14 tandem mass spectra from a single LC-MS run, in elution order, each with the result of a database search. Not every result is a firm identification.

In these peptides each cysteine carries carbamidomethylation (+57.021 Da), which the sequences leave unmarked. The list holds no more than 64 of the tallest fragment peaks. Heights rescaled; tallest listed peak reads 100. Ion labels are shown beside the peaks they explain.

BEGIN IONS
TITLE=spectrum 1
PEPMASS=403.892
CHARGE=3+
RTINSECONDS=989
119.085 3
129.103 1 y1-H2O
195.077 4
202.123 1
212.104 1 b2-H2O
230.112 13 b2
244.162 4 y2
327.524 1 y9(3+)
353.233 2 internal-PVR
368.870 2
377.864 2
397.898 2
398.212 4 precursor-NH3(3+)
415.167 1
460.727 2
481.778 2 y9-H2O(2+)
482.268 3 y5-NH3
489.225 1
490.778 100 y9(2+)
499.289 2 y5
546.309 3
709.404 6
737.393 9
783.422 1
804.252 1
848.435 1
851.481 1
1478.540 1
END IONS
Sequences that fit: {"TQPVREPSAPK": "probable, 90%"}
Molecular formula: C52H88N16O17; Calculated mass: 1208.6513 Da

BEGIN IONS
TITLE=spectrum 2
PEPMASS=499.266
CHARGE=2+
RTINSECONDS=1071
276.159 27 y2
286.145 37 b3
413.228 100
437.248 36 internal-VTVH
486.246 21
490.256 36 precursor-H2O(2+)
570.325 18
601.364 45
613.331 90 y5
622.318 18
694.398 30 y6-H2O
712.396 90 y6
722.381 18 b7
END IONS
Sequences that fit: {"GDIVTVHEK": "probable, 90%"}
Molecular formula: C43H72N12O15; Calculated mass: 996.5240 Da

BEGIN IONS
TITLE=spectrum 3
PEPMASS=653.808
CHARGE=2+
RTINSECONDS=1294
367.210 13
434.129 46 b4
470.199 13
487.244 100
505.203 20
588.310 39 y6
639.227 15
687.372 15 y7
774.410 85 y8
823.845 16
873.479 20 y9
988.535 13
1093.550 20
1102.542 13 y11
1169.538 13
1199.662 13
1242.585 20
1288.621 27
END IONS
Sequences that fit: {"M[+15.9949]GNDVSVTPGSAR": "probable, 90%"}
Molecular formula: C51H87N17O21S; Calculated mass: 1305.5983 Da

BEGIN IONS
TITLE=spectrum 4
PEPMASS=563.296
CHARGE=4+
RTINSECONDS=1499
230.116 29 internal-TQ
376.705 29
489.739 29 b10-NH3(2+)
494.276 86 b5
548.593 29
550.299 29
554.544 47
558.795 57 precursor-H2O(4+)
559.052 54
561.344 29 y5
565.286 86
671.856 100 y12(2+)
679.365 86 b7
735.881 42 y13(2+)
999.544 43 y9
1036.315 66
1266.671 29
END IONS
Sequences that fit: {"HTALAANTQSQQSIHTTTLAR": "probable, 90%"}
Molecular formula: C93H156N32O33; Calculated mass: 2249.1513 Da

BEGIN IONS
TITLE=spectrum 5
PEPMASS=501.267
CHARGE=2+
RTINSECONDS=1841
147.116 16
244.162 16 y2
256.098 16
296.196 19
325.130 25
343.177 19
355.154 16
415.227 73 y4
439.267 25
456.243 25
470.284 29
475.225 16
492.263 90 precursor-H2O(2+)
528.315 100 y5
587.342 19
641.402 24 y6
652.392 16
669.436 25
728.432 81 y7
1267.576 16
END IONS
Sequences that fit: {"DGTSLLGNPK": "secure, 99%"}
Molecular formula: C42H72N12O16; Calculated mass: 1000.5189 Da

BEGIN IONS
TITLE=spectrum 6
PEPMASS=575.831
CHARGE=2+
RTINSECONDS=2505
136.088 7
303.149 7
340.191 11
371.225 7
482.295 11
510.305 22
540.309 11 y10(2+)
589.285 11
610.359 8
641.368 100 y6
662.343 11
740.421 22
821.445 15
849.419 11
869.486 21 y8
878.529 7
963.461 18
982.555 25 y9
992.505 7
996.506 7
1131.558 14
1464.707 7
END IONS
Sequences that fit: {"APLEVPQALGR": "probable, 90%"}
Molecular formula: C51H87N15O15; Calculated mass: 1149.6506 Da

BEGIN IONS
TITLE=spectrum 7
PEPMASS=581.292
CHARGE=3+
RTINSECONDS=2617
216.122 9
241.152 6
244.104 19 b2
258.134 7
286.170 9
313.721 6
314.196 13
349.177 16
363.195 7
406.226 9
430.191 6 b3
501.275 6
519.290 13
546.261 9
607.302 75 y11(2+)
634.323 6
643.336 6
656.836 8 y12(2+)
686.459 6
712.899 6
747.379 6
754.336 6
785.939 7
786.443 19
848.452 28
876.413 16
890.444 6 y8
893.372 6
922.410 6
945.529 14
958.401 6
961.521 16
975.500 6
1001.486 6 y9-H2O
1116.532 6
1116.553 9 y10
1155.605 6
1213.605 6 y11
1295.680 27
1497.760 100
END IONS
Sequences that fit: {"GWWVPPEGEDNLSKK": "probable, 90%"}
Molecular formula: C80H116N20O24; Calculated mass: 1740.8471 Da

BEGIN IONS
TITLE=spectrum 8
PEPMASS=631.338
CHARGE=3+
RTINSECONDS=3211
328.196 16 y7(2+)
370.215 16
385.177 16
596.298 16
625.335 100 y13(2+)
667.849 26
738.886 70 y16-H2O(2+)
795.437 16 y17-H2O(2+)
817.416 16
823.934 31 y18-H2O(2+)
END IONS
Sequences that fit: {"LNGLASSAGVYFGPAAAVAR": "uncertain, 60%"}

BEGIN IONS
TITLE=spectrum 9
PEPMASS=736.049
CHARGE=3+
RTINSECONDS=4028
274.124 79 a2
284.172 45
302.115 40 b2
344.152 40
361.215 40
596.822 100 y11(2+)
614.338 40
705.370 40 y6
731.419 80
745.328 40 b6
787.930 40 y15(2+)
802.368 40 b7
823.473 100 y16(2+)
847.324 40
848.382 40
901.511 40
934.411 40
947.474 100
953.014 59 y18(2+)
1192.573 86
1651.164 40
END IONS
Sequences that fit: {"DWVCALGLVPGHPVLLSGCR": "probable, 90%"}
Molecular formula: C98H156N28O26S2; Calculated mass: 2205.1187 Da

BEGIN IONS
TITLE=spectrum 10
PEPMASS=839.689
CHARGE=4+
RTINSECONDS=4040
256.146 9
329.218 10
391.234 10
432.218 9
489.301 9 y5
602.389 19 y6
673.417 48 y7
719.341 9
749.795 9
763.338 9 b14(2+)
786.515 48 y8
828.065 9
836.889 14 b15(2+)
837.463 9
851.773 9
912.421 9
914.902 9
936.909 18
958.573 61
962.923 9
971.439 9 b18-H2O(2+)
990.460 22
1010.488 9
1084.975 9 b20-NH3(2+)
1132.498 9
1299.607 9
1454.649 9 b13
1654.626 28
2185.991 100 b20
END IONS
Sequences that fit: {"NFTGRNDANPETHAFVTSPEIVTALAIAGTLK": "probable, 90%"}
Molecular formula: C148H235N41O48; Calculated mass: 3354.7208 Da

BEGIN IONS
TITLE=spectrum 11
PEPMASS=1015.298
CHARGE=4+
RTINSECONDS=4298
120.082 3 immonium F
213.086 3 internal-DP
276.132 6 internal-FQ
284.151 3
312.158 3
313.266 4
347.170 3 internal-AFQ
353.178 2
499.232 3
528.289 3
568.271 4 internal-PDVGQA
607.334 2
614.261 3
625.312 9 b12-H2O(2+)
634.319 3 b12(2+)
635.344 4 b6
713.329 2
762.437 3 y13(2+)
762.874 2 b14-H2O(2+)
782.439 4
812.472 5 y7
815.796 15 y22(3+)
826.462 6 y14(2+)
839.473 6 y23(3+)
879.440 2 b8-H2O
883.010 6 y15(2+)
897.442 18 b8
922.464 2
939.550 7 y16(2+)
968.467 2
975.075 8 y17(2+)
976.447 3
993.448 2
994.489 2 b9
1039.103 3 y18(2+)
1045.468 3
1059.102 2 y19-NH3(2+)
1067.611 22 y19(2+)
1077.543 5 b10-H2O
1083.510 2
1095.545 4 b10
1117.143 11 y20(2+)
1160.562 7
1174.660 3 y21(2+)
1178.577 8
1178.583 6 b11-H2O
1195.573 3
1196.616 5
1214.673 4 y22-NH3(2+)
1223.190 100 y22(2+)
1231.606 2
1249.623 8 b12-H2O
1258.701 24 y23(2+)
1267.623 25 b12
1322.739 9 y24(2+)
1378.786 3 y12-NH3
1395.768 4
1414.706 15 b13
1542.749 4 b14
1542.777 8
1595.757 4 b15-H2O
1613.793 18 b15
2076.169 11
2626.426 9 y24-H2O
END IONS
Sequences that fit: {"AIVDVHFDPTTAFQAPDVGQALLQQIQVSRPWALAVR": "secure, 99%"}
Molecular formula: C185H289N51O52; Calculated mass: 4057.1538 Da

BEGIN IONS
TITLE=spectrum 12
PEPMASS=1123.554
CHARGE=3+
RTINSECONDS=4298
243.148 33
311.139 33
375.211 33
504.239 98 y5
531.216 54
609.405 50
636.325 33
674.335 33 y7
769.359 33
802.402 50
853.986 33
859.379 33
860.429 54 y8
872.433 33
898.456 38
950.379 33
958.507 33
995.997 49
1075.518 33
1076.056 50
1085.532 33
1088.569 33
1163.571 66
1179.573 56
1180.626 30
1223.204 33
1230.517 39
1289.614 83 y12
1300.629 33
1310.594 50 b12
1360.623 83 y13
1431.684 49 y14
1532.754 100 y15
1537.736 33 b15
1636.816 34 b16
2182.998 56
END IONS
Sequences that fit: {"VNYGQSTDINAFVGAVSLTAADSNLWAVEGGNK": "probable, 90%"}
Molecular formula: C147H226N40O51; Calculated mass: 3367.6321 Da

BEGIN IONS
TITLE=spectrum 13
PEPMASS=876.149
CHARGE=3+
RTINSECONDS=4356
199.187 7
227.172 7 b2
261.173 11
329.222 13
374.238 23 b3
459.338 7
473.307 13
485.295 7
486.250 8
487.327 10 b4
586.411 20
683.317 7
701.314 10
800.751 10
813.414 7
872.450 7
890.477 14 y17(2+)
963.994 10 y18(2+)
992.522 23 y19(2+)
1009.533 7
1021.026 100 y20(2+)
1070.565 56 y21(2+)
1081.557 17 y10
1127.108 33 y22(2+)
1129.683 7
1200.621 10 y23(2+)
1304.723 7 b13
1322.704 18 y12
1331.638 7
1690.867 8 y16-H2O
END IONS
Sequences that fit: {"LLFLVGGFAESAVLQHAVQEALGTR": "probable, 90%"}
Molecular formula: C120H192N32O34; Calculated mass: 2625.4279 Da

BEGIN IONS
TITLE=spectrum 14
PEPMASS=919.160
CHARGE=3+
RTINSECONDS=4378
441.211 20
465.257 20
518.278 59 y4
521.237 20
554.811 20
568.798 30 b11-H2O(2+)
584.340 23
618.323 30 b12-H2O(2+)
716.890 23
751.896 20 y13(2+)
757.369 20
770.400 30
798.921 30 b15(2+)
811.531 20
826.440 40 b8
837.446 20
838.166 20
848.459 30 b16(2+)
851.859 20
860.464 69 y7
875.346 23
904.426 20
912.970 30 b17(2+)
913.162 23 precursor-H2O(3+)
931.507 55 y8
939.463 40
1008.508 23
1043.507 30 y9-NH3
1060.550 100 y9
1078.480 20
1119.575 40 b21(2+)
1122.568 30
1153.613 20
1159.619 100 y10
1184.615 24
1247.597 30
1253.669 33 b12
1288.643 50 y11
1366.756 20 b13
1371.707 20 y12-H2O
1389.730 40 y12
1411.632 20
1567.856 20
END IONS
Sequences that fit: {"APAKTEDLIQSVLTEVEAQTIEELK": "probable, 90%"}
Molecular formula: C120H203N29O44; Calculated mass: 2754.4539 Da

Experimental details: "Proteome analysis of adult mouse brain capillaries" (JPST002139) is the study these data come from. organism=Mus musculus. Sample conditions: time: adult. Protease used: trypsin. Instrument for these spectra: TripleTOF 5600.